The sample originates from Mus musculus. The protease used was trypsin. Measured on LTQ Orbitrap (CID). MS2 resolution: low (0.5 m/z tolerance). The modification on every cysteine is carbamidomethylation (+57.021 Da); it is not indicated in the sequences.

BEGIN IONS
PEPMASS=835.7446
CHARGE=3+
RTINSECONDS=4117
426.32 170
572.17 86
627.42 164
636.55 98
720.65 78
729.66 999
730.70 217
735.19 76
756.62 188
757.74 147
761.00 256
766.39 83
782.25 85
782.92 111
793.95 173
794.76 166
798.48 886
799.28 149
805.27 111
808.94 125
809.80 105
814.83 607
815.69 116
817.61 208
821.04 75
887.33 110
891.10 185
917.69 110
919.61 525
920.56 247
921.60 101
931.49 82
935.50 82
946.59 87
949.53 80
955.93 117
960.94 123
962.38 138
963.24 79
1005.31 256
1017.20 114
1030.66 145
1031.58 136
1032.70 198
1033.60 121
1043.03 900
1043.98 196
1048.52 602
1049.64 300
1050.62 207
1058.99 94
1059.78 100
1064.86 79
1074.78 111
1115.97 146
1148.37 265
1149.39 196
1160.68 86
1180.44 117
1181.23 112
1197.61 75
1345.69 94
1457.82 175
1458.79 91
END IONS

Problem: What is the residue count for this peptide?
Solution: A total of 21 residues.

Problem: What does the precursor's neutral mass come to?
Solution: 2504.212 Da, obtained as 3 × (m/z − 1.00728).

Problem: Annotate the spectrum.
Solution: 627.42 is y5+ | 756.62 is y6+ | 919.61 is y7+ | 1032.70 is y8+ | 1160.68 is y9+ | 1457.82 is y12+ | 729.66 is y12++ | 887.33 is y15++ | 960.94 is y16++ | 1017.20 is y17++ | 1074.78 is y18++ | 1148.37 is y19++ | 798.48 is y20+++ | 949.53 is b8+ | 1048.52 is b9+ | 1345.69 is b12+ | 793.95 is b14++ | 1058.99 is b18++ | 1115.97 is b19++ | 1180.44 is b20++ | 720.65 is y12-H2O++ | 1030.66 is b9-H2O+ | 920.56 is y7+ 13C | 1033.60 is y8+ 13C | 1049.64 is b9+ 13C | 1458.79 is y12+ 13C

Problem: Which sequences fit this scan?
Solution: IPFDLM[+15.9949]DTVPAEQLYETHLEK
Estimated confidence: 99%

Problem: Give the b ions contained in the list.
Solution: b8, b9, b12, b14, b18, b19 and b20.

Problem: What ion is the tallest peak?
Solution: The peak at m/z 729.66 is assigned to y12++, which represents the last 12 residues (PAEQLYETHLEK), charge 2+.

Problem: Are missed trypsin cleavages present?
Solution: Missed cleavages: none.

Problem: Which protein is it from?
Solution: Rho GTPase-activating protein 35 (Arhgap35, Q91YM2), residues 402 to 422.